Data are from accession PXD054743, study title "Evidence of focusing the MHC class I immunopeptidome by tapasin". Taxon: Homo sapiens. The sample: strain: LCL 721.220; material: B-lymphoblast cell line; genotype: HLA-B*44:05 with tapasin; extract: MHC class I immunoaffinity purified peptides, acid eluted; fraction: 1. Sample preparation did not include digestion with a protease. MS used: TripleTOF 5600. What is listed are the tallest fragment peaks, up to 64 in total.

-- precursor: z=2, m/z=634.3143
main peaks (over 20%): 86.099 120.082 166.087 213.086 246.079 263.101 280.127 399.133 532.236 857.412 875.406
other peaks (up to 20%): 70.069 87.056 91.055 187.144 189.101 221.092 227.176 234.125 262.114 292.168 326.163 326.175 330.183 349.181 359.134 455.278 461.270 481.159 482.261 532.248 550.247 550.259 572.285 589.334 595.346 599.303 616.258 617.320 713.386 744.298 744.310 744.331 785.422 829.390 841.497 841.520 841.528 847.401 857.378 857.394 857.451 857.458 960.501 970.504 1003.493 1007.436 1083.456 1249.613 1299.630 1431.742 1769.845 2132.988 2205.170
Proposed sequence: EEKYPDILNF
Probability correct: 0.90
Modifications: none
Chemical formula: C59H86N12O19
Calculated mass: 1266.6132 Da
Explained intensity: 39%
Bond coverage: 4 of 9
Source protein: Protein diaphanous homolog 3 (DIAPH3, Q9NSV4)
Protein's organism: Homo sapiens
Measured neutral mass: 1266.614 Da
Fragment ions:
- L/I immonium, 86.099
- N immonium, 87.056
- F immonium, 120.082
- y1, 166.087
- y2-17, 263.101
- y2, 280.127
- b4-18, 532.236
- b4, 550.247
- b6-18, 744.310
- b7-18, 857.412
- b7, 875.406
- b8-18, 970.504